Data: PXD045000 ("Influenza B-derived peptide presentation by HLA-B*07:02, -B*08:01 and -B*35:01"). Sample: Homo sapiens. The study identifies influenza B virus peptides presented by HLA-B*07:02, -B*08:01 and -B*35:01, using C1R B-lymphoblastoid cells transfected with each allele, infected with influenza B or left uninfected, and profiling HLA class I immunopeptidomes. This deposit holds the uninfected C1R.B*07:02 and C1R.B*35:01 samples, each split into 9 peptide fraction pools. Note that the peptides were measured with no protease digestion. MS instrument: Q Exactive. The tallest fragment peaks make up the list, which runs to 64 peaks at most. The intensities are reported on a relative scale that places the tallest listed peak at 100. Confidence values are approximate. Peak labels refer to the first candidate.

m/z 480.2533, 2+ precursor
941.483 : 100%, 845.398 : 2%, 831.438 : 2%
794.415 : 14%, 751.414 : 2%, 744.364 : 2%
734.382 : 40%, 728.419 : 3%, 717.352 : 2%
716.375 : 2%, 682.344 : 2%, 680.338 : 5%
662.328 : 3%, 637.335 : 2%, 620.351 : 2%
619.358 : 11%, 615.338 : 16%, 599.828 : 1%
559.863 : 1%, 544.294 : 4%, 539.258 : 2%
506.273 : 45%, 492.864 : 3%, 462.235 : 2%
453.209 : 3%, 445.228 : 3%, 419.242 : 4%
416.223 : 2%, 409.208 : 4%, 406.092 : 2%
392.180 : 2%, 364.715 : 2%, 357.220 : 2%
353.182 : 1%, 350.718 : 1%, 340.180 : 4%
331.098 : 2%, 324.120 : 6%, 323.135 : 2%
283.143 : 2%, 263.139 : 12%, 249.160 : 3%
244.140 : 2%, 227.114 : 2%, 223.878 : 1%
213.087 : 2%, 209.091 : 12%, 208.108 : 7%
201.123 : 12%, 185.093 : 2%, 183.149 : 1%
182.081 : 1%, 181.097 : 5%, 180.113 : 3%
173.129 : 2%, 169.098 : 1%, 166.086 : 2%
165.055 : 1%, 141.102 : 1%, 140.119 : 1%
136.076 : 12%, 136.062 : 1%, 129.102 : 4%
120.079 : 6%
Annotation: 166.086 -> y1; 263.139 -> y2; 419.242 -> y3; 506.273 -> y4; 619.358 -> y5; 734.382 -> y6; 831.438 -> y7; 416.223 -> y7^2; 794.415 -> b7; 716.375 -> y6-H2O; 717.352 -> y6-NH3; 208.108 -> b2-H2O; 209.091 -> b2-NH3; 323.135 -> b3-H2O; 324.120 -> b3-NH3; 680.338 -> b6-NH3; 340.180 -> b6-H2O^2; 173.129 -> int. IS-CO; 185.093 -> int. PD-CO; 201.123 -> int. IS; 213.087 -> int. PD; 244.140 -> int. SR; 120.079 -> immonium F
What it could be:
1. QPDISRPF [confident, 99%]
Precursor error: +5.0 ppm
Explained intensity: 49%
Backbone bonds with an ion: 7 of 7
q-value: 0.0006